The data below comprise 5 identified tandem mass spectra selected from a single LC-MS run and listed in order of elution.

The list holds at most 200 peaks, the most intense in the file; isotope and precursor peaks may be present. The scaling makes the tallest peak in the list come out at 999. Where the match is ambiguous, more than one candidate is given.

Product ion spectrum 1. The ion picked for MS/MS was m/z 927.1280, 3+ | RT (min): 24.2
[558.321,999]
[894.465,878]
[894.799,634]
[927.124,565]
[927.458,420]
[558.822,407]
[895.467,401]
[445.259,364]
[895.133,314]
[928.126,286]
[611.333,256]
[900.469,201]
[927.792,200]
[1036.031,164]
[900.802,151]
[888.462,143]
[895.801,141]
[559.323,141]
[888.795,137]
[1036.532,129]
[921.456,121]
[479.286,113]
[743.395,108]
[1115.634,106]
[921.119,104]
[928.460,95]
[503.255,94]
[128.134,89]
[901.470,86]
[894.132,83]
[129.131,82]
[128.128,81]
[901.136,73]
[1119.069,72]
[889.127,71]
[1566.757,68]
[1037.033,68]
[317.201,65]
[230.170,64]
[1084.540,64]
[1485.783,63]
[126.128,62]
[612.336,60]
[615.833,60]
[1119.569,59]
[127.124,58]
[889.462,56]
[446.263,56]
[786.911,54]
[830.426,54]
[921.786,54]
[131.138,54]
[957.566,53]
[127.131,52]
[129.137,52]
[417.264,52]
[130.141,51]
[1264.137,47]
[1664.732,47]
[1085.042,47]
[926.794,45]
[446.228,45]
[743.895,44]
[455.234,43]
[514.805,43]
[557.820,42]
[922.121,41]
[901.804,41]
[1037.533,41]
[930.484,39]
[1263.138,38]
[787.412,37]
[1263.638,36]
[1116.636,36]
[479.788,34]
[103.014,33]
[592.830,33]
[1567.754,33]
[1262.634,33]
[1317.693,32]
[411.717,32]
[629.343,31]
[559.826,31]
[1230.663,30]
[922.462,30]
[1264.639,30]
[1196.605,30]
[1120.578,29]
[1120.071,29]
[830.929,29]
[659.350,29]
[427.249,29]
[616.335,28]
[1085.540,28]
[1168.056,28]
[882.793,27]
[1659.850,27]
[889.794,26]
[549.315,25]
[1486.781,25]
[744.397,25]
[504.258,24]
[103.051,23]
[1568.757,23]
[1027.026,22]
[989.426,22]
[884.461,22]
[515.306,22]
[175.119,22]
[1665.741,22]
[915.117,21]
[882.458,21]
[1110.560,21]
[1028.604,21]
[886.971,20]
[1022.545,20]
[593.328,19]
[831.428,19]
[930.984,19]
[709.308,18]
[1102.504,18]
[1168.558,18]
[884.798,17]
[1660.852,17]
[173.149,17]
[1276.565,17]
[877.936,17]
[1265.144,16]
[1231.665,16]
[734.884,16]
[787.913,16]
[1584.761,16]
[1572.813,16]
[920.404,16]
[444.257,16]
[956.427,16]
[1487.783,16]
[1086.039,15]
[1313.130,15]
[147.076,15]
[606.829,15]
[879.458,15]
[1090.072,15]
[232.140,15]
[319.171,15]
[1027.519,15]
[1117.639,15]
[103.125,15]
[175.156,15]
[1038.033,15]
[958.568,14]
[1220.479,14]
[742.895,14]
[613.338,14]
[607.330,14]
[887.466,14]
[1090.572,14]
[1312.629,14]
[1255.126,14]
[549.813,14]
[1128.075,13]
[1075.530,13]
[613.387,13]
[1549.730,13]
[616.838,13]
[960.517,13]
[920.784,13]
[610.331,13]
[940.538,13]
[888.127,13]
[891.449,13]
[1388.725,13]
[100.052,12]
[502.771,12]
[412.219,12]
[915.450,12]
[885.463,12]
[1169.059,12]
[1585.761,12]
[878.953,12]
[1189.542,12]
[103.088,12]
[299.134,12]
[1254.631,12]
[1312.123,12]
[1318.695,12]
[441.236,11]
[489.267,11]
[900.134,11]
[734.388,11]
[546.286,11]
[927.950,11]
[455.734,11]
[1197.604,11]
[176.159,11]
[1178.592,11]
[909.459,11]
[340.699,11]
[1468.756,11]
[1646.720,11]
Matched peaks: y_1 175.119; y_2 232.140; y_3 319.171; y_5 503.255; y_7 957.566; y_7^2 479.286; y_8 1028.604; y_8^2 514.805; y_9 1115.634; y_9^2 558.321; y_10 1230.663; y_10^2 615.833; y_11 1317.693; y_11^2 659.350; y_12 1388.725; y_13 1485.783; y_13^2 743.395; y_14 1572.813; y_14^2 786.911; y_21^2 1168.056; b_1 317.201; b_2 445.259; b_4 629.343; b_14 1664.732; y_7-17 940.538; y_9-18^2 549.315; y_10-18^2 606.829; y_13-17 1468.756; y_13-18^2 734.388; y_13-17^2 734.884; y_19-98^2 1027.026; y_21-98^2 1119.069; b_2-18 427.249; b_4-18 611.333; b_7-18 909.459; b_8-18 1022.545; b_9-18 1189.542; b_10-98 1196.605; b_10-18 1276.565; b_14-98 1566.757; b_14-18 1646.720; b_18-98^2 1090.072; a_2 417.264; prec-98^3 894.465; prec-18^3 921.119; prec^3 927.124; internal SPN 299.134; internal PNSI 412.219; internal SAPK[+229.1629] 613.387; intact tag 230.170; reporter 126.128; reporter 127.124; reporter 127.131; reporter 128.128; reporter 128.134; reporter 129.131; reporter 129.137; reporter 130.141; reporter 131.138; b_2 isotope 446.263; y_7^2 isotope 479.788; y_5 isotope 504.258; y_8^2 isotope 515.306; y_9-18^2 isotope 549.813; y_9^2 isotope 558.822; y_9^2 2nd isotope 559.323; y_9^2 3rd isotope 559.826; y_10-18^2 isotope 607.330; b_4-18 isotope 612.336; b_4-18 2nd isotope 613.338; y_10^2 isotope 616.335; y_10^2 2nd isotope 616.838; y_13^2 isotope 743.895; y_13^2 2nd isotope 744.397; y_14^2 isotope 787.412; y_14^2 2nd isotope 787.913; prec-98^3 isotope 894.799; prec-98^3 2nd isotope 895.133; prec-98^3 3rd isotope 895.467; prec-18^3 isotope 921.456; prec-18^3 2nd isotope 921.786; prec-18^3 3rd isotope 922.121; prec^3 isotope 927.458; prec^3 2nd isotope 927.792; prec^3 3rd isotope 928.126; y_7 isotope 958.568; y_19-98^2 isotope 1027.519; b_18-98^2 isotope 1090.572; y_9 isotope 1116.636; y_9 2nd isotope 1117.639; y_21-98^2 isotope 1119.569; y_21-98^2 2nd isotope 1120.071; y_21-98^2 3rd isotope 1120.578; y_21^2 isotope 1168.558; y_21^2 2nd isotope 1169.059; b_10-98 isotope 1197.604; y_10 isotope 1231.665; y_11 isotope 1318.695; y_13 isotope 1486.781; y_13 2nd isotope 1487.783; b_14-98 isotope 1567.754; b_14-98 2nd isotope 1568.757; b_14 isotope 1665.741
Match: [+229.1629]-SQPSPNSIS[+79.9663]SPASN[+0.9840]SAPK[+229.1629]PSSGR
Est. probability: 0.90
Modified residues: a TMT 6/10/11-plex tag on the N-terminus, phosphorylation on S9, deamidation on N14 and a TMT 6/10/11-plex tag on K18 | Organism: Danio rerio

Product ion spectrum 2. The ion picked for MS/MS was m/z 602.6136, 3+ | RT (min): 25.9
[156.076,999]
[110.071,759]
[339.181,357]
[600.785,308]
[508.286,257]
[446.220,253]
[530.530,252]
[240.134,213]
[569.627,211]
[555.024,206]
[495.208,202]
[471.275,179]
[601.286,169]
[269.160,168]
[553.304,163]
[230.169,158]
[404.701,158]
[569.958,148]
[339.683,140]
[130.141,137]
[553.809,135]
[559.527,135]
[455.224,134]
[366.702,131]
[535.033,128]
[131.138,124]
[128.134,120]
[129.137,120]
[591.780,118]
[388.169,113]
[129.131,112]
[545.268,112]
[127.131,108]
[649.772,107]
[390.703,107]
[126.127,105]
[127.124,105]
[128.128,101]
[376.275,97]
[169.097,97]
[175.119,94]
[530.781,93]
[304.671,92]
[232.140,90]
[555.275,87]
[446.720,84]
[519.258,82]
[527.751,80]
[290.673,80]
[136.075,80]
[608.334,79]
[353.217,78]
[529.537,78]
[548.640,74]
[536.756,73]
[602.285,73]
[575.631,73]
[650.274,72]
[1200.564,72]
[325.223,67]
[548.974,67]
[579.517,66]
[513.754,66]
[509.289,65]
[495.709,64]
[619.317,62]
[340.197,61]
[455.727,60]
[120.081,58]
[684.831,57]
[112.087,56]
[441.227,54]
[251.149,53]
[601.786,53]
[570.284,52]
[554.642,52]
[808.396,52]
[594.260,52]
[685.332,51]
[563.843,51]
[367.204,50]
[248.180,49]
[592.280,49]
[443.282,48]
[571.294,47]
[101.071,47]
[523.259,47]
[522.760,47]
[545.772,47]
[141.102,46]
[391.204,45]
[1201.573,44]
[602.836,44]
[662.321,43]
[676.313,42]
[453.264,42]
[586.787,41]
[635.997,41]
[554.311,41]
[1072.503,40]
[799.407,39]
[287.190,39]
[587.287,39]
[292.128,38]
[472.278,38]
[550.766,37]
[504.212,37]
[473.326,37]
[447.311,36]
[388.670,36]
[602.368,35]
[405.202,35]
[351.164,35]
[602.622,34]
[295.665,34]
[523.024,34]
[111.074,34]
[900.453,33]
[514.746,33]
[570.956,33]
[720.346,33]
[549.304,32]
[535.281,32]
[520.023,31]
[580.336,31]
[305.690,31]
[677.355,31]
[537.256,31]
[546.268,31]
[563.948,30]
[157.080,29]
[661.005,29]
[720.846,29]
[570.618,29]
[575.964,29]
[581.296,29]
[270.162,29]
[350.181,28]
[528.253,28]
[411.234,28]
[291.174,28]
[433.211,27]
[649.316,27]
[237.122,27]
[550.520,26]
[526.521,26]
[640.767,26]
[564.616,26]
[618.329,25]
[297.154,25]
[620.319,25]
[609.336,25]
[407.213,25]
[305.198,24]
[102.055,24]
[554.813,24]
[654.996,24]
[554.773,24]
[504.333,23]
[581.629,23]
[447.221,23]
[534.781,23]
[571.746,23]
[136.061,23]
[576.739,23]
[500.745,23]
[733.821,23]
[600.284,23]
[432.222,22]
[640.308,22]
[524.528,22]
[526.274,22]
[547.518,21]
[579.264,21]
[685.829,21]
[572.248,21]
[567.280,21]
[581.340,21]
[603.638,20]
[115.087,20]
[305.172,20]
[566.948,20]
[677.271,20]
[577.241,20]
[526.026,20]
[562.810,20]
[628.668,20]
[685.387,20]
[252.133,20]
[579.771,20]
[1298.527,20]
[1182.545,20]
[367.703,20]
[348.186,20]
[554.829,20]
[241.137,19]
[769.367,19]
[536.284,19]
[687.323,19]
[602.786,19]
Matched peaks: y_1 156.076; y_2 269.160; y_3 340.197; y_4 411.234; y_5 508.286; y_7 799.407; y_8 900.453; b_1 287.190; b_3 471.275; b_4 608.334; b_4^2 304.671; b_5^2 388.169; b_7^2 504.212; b_9^2 649.772; b_11^2 733.821; y_2-18 251.149; y_6-17 619.317; y_10-98^2 550.766; b_3-18 453.264; b_4-18^2 295.665; b_5-98 677.355; b_5-98^2 339.181; b_6-98 808.396; b_6-98^2 404.701; b_7-98^2 455.224; b_7-18^2 495.208; b_8-98 1072.503; b_8-98^2 536.756; b_8-18^2 576.739; b_9-98 1200.564; b_9-98^2 600.785; b_9-18^2 640.767; b_10-98^2 649.316; b_11-98^2 684.831; b_12-98^2 720.346; a_3 443.282; a_4 580.336; internal PA-28 141.102; internal PA 169.097; internal PAA 240.134; internal YQ 292.128; internal QPA 297.154; internal PAAL 353.217; Q immonium 101.071; H immonium 110.071; Y immonium 136.075; intact tag 230.169; reporter 126.127; reporter 127.124; reporter 127.131; reporter 128.128; reporter 128.134; reporter 129.131; reporter 129.137; reporter 130.141; reporter 131.138; H immonium isotope 111.074; y_1 isotope 157.080; internal PAA isotope 241.137; y_2 isotope 270.162; b_4^2 isotope 305.172; b_5-98^2 isotope 339.683; b_5^2 isotope 388.670; b_6-98^2 isotope 405.202; b_7-98^2 isotope 455.727; b_3 isotope 472.278; b_7-18^2 isotope 495.709; y_5 isotope 509.289; b_8-98^2 isotope 537.256; b_8-18^2 isotope 577.241; a_4 isotope 581.340; b_9-98^2 isotope 601.286; b_9-98^2 2nd isotope 601.786; b_9-98^2 3rd isotope 602.285; b_4 isotope 609.336; y_6-17 isotope 620.319; b_9^2 isotope 650.274; b_11-98^2 isotope 685.332; b_11-98^2 2nd isotope 685.829; b_12-98^2 isotope 720.846; b_9-98 isotope 1201.573
Match: [+229.1629]-GPSHS[+79.9663]MTYQPAALH
Est. probability: 0.99
Modified residues: a TMT 6/10/11-plex tag on the N-terminus and phosphorylation on S5 | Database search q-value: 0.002 | Organism: Danio rerio

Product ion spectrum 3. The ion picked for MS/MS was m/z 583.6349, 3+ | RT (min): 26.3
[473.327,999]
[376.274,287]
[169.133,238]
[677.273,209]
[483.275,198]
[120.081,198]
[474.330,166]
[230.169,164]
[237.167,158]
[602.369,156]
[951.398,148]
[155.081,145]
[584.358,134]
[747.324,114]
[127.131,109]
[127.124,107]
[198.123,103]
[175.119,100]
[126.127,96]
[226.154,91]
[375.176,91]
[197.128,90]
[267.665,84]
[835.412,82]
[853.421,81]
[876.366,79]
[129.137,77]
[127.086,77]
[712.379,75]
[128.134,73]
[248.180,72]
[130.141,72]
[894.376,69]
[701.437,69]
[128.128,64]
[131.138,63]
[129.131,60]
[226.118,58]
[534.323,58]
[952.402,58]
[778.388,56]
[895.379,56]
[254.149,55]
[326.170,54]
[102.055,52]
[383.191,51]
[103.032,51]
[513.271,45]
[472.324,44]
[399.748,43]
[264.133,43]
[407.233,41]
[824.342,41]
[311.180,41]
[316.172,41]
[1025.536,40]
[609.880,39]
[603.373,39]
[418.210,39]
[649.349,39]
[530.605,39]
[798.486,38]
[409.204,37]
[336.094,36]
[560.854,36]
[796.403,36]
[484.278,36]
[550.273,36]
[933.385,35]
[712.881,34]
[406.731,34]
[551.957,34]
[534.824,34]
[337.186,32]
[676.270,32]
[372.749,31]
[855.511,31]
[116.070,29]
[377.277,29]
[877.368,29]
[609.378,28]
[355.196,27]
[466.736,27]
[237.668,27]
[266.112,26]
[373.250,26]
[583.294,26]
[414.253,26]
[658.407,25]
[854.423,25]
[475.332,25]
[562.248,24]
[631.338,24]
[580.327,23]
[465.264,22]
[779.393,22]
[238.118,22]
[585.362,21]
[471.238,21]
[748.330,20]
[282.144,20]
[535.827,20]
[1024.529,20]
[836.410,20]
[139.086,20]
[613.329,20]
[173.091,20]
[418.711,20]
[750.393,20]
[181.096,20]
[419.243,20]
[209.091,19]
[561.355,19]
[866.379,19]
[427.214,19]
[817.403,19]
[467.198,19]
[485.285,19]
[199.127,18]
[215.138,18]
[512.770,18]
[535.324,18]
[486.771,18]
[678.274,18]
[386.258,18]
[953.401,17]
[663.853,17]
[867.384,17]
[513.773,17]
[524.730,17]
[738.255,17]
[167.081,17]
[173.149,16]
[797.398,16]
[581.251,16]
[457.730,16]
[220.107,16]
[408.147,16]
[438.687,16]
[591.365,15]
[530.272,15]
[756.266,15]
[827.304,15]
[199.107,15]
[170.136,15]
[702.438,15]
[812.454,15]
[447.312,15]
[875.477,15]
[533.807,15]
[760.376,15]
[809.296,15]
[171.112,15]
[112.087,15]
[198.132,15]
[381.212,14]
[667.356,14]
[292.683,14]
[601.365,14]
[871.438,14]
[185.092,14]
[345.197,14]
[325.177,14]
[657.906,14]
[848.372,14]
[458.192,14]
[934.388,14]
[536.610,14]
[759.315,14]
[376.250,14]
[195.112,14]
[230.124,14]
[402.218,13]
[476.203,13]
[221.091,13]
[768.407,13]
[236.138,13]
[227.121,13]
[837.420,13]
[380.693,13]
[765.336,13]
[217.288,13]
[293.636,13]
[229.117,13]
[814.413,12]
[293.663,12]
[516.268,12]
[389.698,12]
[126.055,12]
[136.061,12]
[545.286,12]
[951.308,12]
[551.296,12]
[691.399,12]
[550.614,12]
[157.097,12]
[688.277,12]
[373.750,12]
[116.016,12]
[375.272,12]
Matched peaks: y_1 376.274; y_2 473.327; y_2^2 237.167; y_3 602.369; y_4 701.437; y_5 798.486; y_5^2 399.748; y_6 855.511; b_2 414.253; b_3 581.251; b_5 765.336; b_6 894.376; b_7 951.398; y_3-18 584.358; y_3-18^2 292.683; b_3-98 483.275; b_4-98 580.327; b_5-98 667.356; b_5-18 747.324; b_6-98 796.403; b_6-18 876.366; b_7-98 853.421; b_7-18 933.385; a_2 386.258; a_6 866.379; internal GP-28 127.086; internal GP 155.081; internal PS-28 157.097; internal PS-18 167.081; internal PV-28 169.133; internal PS 185.092; internal PV 197.128; internal VE 229.117; internal GPV 254.149; internal PVE 326.170; internal EGPV 383.191; E immonium 102.055; intact tag 230.169; reporter 126.127; reporter 127.124; reporter 127.131; reporter 128.128; reporter 128.134; reporter 129.131; reporter 129.137; reporter 130.141; reporter 131.138; internal PV-28 isotope 170.136; internal PV isotope 198.132; y_2^2 isotope 237.668; y_1 isotope 377.277; y_2 isotope 474.330; y_2 2nd isotope 475.332; b_3-98 isotope 484.278; b_3-98 2nd isotope 485.285; y_3-18 isotope 585.362; y_3 isotope 603.373; y_4 isotope 702.438; b_5-18 isotope 748.330; b_7-98 isotope 854.423; a_6 isotope 867.384; b_6-18 isotope 877.368; b_6 isotope 895.379; b_7-18 isotope 934.388; b_7 isotope 952.402; b_7 2nd isotope 953.401
Match: [+229.1629]-PSS[+79.9663]PSEGPVEPK[+229.1629]
Est. probability: 0.98
Modified residues: a TMT 6/10/11-plex tag on the N-terminus, phosphorylation on S3 and a TMT 6/10/11-plex tag on K12 | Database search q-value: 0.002 | Organism: Danio rerio

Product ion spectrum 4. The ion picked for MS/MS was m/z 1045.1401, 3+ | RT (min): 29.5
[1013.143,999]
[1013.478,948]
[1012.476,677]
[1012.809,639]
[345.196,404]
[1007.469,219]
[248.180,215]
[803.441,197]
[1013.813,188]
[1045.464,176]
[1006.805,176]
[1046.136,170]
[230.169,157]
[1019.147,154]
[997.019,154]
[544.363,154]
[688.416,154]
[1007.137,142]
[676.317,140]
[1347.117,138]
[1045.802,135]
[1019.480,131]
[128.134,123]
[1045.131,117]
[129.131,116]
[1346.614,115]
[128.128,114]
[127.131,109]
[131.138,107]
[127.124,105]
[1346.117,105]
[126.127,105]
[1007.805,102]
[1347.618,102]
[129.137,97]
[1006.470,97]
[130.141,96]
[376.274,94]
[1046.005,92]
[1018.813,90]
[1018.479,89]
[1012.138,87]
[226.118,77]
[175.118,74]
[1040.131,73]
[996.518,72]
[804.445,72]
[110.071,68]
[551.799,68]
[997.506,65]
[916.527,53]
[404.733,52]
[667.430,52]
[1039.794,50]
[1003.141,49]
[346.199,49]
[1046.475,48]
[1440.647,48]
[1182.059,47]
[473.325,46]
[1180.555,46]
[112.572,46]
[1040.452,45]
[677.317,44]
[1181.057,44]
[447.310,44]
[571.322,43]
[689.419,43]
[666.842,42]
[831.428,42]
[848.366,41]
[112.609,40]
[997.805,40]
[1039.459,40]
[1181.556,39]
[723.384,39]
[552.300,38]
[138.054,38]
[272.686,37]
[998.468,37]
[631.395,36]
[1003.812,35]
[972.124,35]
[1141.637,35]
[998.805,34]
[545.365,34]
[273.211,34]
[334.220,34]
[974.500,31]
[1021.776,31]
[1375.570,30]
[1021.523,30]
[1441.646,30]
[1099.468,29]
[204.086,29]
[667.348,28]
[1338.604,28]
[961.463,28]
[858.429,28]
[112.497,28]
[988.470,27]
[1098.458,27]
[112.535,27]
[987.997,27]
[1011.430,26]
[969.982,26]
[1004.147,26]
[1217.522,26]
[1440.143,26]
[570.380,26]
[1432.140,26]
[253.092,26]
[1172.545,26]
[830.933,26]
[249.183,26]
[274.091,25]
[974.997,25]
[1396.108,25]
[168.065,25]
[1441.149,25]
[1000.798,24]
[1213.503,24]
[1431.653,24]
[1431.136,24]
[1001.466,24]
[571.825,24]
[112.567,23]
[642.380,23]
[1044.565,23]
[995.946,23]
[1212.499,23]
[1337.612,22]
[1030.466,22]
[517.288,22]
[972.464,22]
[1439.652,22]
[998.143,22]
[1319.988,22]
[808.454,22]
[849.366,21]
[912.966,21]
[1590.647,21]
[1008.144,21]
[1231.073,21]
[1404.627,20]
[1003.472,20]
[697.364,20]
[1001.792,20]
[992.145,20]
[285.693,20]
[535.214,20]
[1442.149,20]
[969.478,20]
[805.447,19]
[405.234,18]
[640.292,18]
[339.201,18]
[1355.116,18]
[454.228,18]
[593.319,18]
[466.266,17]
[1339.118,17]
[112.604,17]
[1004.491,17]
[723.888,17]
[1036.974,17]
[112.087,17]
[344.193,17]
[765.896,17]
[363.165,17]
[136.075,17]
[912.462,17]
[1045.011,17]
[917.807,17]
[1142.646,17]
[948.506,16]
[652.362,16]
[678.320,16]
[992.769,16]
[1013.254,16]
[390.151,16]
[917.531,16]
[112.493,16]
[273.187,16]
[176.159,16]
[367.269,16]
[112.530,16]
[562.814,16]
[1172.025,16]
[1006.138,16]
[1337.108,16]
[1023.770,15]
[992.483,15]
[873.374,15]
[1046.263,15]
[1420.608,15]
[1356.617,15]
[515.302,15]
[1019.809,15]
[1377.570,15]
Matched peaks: y_1 175.118; y_6 676.317; y_8 848.366; y_9 1011.430; y_10 1098.458; y_11 1212.499; y_12 1375.570; y_14 1590.647; b_1 345.196; b_3 515.302; b_4 652.362; b_5 808.454; b_5^2 404.733; b_7^2 517.288; b_15^2 1018.479; b_18^2 1172.025; y_24-98^2 1346.117; b_8-98^2 551.799; b_10-98^2 666.842; b_11-98^2 723.384; b_13-98^2 830.933; b_14-98^2 912.462; b_15-98^2 969.478; b_19-98^2 1180.555; b_22-98^2 1338.604; prec-98^3 1012.476; prec-17^3 1039.459; prec^3 1045.131; H immonium 110.071; R-17 immonium 112.087; Y immonium 136.075; intact tag 230.169; reporter 126.127; reporter 127.124; reporter 127.131; reporter 128.128; reporter 128.134; reporter 129.131; reporter 129.137; reporter 130.141; reporter 131.138; b_1 isotope 346.199; b_5^2 isotope 405.234; b_8-98^2 isotope 552.300; b_10-98^2 isotope 667.348; y_6 isotope 677.317; y_6 2nd isotope 678.320; b_11-98^2 isotope 723.888; b_13-98^2 isotope 831.428; y_8 isotope 849.366; b_14-98^2 isotope 912.966; b_15-98^2 isotope 969.982; prec-98^3 isotope 1012.809; prec-98^3 2nd isotope 1013.143; prec-98^3 3rd isotope 1013.478; prec-17^3 isotope 1039.794; prec-17^3 2nd isotope 1040.131; prec^3 isotope 1045.464; prec^3 2nd isotope 1045.802; prec^3 3rd isotope 1046.136; y_10 isotope 1099.468; b_19-98^2 isotope 1181.057; b_19-98^2 2nd isotope 1181.556; b_19-98^2 3rd isotope 1182.059; y_11 isotope 1213.503; y_24-98^2 isotope 1346.614; y_24-98^2 2nd isotope 1347.117; y_24-98^2 3rd isotope 1347.618
Match: [+229.1629]-N[+0.9840]GLHRPQS[+79.9663]TELSQYNSYGDVC[+57.0215]GGQR
Est. probability: 0.90
Modified residues: a TMT 6/10/11-plex tag on the N-terminus, deamidation on N1, phosphorylation on S8 and carbamidomethylation on C21 | Organism: Danio rerio

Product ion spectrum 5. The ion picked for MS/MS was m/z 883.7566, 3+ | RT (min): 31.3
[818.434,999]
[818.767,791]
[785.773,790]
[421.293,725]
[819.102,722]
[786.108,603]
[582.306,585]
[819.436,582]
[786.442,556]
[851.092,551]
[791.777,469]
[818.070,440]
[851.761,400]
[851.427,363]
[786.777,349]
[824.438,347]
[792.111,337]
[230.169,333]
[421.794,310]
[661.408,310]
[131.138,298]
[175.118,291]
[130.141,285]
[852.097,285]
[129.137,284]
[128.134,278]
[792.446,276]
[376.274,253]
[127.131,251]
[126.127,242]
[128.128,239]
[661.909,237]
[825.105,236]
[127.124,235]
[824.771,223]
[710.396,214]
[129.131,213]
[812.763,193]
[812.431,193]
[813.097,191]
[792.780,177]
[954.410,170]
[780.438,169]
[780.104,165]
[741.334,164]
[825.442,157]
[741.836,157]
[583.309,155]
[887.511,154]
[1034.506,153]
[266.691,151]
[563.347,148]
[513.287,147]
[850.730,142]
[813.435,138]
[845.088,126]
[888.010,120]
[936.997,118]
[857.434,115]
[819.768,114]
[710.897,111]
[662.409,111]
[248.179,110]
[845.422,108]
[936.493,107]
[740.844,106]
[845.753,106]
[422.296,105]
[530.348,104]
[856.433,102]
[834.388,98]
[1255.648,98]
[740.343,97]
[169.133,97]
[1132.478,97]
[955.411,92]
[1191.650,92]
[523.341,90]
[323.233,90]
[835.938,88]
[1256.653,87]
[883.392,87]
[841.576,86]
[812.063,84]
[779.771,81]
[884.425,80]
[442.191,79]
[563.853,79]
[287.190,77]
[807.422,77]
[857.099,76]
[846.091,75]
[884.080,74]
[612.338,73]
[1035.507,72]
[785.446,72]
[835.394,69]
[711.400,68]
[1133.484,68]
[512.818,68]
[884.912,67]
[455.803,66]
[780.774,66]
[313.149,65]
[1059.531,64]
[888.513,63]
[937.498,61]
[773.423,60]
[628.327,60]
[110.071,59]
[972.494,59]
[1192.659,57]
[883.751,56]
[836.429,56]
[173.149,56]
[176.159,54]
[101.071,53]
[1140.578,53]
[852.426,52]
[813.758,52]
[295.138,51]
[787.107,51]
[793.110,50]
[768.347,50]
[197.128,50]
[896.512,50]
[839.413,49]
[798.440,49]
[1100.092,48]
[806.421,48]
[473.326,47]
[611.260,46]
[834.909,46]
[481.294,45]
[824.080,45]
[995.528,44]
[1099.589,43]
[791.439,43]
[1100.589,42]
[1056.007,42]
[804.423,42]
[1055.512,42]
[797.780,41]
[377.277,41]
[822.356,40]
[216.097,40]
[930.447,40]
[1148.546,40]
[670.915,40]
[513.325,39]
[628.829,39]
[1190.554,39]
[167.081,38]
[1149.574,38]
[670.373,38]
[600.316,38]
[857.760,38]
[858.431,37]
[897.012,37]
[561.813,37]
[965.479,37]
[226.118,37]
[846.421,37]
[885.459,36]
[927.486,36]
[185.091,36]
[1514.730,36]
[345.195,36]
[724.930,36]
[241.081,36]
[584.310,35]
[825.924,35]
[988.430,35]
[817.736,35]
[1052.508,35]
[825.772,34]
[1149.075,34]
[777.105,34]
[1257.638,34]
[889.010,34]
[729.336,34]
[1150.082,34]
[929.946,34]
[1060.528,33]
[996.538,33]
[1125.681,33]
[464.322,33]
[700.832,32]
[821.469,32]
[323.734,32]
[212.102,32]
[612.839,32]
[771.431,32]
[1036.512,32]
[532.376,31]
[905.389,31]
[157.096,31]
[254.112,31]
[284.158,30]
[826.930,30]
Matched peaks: y_1 175.118; y_2 532.376; y_2^2 266.691; y_3^2 323.233; y_5 841.576; y_5^2 421.293; y_7^2 561.813; y_8^2 612.338; y_10^2 710.396; b_1 287.190; b_3 513.287; b_6 905.389; y_6-98^2 455.803; y_8-98 1125.681; y_8-98^2 563.347; y_10-98^2 661.408; y_12-98^2 773.423; y_15-98^2 936.493; b_4-98 582.306; b_6-98 807.422; b_7-18 988.430; b_8-98 965.479; b_9-98 1132.478; prec-98^3 851.092; prec^3 883.751; Q immonium 101.071; intact tag 230.169; reporter 126.127; reporter 127.124; reporter 127.131; reporter 128.128; reporter 128.134; reporter 129.131; reporter 129.137; reporter 130.141; reporter 131.138; y_3^2 isotope 323.734; y_5^2 isotope 421.794; y_5^2 2nd isotope 422.296; y_8-98^2 isotope 563.853; b_4-98 isotope 583.309; b_4-98 2nd isotope 584.310; y_8^2 isotope 612.839; y_10-98^2 isotope 661.909; y_10-98^2 2nd isotope 662.409; y_10^2 isotope 710.897; y_10^2 2nd isotope 711.400; prec-98^3 isotope 851.427; prec-98^3 2nd isotope 851.761; prec-98^3 3rd isotope 852.097; prec^3 isotope 884.080; y_15-98^2 isotope 936.997; y_15-98^2 2nd isotope 937.498; b_9-98 isotope 1133.484
Match: [+229.1629]-GPES[+79.9663]PQTGS[+79.9663]PVTNS[+79.9663]PVLK[+229.1629]R
Est. probability: 0.95
Modified residues: a TMT 6/10/11-plex tag on the N-terminus, phosphorylation on S4, phosphorylation on S9, phosphorylation on S14 and a TMT 6/10/11-plex tag on K18 | Organism: Danio rerio

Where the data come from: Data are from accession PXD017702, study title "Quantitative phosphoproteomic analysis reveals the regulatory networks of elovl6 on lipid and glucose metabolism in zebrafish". organism=Danio rerio. Experimental condition: material: liver; extract: IMAC phosphopeptide enrichment; tmt mix: wild type and elovl6 knockout livers. Protein cleavage by trypsin. Acquired on Q Exactive Plus with HCD.